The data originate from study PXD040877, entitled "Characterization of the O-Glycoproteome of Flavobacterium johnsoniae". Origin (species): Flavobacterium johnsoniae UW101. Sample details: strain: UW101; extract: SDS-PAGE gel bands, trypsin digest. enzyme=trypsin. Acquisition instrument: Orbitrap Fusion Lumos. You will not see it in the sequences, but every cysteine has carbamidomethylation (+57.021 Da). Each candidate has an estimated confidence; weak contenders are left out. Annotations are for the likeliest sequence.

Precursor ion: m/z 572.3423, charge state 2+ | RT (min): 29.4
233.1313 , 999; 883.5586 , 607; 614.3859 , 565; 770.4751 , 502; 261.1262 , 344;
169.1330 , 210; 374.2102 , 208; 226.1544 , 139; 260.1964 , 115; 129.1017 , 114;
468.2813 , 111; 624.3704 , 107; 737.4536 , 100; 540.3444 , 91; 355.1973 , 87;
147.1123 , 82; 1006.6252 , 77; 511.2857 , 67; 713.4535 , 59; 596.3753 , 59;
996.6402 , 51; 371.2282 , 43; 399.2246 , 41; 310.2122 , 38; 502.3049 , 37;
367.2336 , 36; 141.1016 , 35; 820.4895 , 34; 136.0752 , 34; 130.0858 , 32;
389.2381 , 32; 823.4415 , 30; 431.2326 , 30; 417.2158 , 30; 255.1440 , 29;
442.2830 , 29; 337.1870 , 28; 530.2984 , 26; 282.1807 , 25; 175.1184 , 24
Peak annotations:
m/z 147.11: y(1) +K
m/z 260.20: y(2) +I
m/z 389.24: y(3) +E
m/z 614.39: y(5) +PK
m/z 713.45: y(6) +V
m/z 770.48: y(7) +G
m/z 883.56: y(8) +I
m/z 442.28: y(8)(2+)
m/z 996.64: y(9) +I
m/z 261.13: b(2) +M(ox)I
m/z 374.21: b(3) +I
m/z 431.23: b(4) +G
m/z 530.30: b(5) +V
m/z 129.10: y(1)-18
m/z 130.09: y(1)-17
m/z 371.23: y(3)-18
m/z 596.38: y(5)-18
m/z 310.21: b(3)-64
m/z 367.23: b(4)-64
m/z 820.49: b(8)-64
m/z 233.13: a(2)
m/z 502.30: a(5)
m/z 540.34: precursor-64(2+)
m/z 226.15: int(PK)
m/z 337.19: int(PKE-18)
m/z 355.20: int(PKE)
m/z 468.28: int(PKEI)
Proposed peptides:
- M(ox)IIGVPKEIK - 0.99
Chemical formula: C52H94N12O14S | Theoretical neutral mass: 1142.6733 Da | Precursor mass error: -2.9 ppm | Protein match: Alanine dehydrogenase (Fjoh_0022, A5FP13) | Position in protein: 1-10 | Precursor neutral mass: 1142.670 Da | Stretches of unproven order: P6-K7